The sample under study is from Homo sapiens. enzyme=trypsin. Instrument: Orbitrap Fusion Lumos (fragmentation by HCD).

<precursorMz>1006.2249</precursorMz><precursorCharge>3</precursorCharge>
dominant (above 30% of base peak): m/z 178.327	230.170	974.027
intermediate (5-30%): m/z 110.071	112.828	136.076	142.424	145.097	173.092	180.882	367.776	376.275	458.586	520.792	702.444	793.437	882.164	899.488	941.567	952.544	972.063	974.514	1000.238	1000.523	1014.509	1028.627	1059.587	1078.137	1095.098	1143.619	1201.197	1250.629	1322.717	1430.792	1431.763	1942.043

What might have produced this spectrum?
TAAENEFVVLK[TMT6plex]K[TMT6plex]DVDAAYMSK[TMT6plex], 0.99

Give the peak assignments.
136.076 imm Y
145.097 a2
173.092 b2
230.170 tag ion
376.275 y1
793.437 y10²⁺
899.488 y6
952.544 b13²⁺
972.063 y11²⁺
1000.238 parent-H2O³⁺
1014.509 y7
1059.587 b15²⁺
1078.137 y13²⁺
1095.098 b16²⁺
1201.197 y15²⁺

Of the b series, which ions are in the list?
b2, b13, b15 and b16.

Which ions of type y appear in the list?
y1, y6, y7, y10, y11, y13 and y15.

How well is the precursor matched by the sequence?
m/z (calc) = 1006.2259; error = -1.0 ppm.